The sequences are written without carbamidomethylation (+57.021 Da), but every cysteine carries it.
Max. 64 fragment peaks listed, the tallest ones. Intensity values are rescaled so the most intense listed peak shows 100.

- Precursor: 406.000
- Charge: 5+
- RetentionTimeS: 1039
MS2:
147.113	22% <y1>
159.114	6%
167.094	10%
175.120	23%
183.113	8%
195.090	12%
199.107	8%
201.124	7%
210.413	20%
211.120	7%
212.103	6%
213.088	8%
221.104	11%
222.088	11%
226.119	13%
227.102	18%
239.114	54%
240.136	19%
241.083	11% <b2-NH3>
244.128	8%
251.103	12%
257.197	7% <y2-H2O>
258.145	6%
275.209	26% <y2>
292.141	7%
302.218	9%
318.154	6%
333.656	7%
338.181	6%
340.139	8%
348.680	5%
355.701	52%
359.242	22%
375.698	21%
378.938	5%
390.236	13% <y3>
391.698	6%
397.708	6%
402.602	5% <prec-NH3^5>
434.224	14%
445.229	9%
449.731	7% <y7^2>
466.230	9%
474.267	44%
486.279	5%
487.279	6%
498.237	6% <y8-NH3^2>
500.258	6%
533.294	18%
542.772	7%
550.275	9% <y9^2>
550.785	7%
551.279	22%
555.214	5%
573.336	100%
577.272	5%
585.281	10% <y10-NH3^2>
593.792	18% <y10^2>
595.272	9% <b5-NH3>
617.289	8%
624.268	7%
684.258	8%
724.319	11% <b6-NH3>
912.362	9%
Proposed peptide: QEEKPEVSSNHEEIDKK (fairly high)
Chemical formula: C84H136N24O34 | Matched intensity: 18% | Bonds covered: 6 of 16 | Precursor neutral mass: 2024.964 Da | Order taken from the database: Q1-V7, S9-N10, H11-I14

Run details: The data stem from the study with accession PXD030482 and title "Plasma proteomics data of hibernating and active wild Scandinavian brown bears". Source organism: Ursus arctos arctos. Sample conditions: material: blood plasma (EDTA); extract: 50K MWCO filter permeate. The digesting enzyme was trypsin. Acquired on Q Exactive HF with HCD.